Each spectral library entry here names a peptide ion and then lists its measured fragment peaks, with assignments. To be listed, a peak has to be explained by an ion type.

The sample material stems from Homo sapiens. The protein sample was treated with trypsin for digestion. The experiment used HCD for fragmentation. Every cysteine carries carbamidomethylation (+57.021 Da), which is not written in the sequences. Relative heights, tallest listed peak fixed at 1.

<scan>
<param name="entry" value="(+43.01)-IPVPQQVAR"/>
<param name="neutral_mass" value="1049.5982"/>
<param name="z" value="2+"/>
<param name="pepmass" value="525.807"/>
<mz_values>129.103 157.097 175.119 254.150 473.283 601.342 698.395 797.462 894.520</mz_values>
<intensity_values>0.21 0.04 0.09 0.12 0.08 0.05 1.00 0.07 0.14</intensity_values>
<ann>"a1" "b1" "y1" "b2" "y4" "y5" "y6" "y7" "y8"</ann>
</scan>
P(correct): 99%